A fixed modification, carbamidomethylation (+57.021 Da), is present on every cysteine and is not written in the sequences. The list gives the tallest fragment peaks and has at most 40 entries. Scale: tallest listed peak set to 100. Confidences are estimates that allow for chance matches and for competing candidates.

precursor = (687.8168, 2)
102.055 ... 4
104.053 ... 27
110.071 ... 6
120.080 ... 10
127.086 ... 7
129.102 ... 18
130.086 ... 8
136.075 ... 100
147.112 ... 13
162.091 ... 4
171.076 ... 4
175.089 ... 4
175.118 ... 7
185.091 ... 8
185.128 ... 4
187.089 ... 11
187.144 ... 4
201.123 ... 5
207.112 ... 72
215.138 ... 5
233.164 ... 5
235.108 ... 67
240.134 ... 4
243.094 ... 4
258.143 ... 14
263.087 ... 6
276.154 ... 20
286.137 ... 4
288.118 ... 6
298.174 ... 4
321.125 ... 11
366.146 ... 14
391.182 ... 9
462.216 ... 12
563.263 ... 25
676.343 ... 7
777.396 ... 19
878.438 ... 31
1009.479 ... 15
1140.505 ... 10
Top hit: YAMMTTITADEK - 0.99
Modifications: none; Elemental formula: C58H95N13O21S2; Calculated mass: 1373.6207 Da; Precursor mass error: -1.2 ppm; Explained intensity: 82%; Bond coverage: 10 of 11; Order not shown by the fragments: Y1-A2
Peak assignments: 102.055 -> imm E | 104.053 -> imm M | 129.102 -> y(1)-18 | 130.086 -> y(1)-17 | 136.075 -> imm Y | 147.112 -> y(1) | 187.144 -> int(TI-28) | 207.112 -> a(2) | 215.138 -> int(TI) | 235.108 -> b(2) | 258.143 -> y(2)-18 | 263.087 -> int(MM) | 276.154 -> y(2) | 288.118 -> int(TAD) | 366.146 -> b(3) | 391.182 -> y(3) | 462.216 -> y(4) | 563.263 -> y(5) | 676.343 -> y(6) | 777.396 -> y(7) | 878.438 -> y(8) | 1009.479 -> y(9)

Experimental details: Enzymatic digestion was performed using trypsin. Acquisition instrument: Q Exactive. Note that fragments of known charge are reported as if singly charged.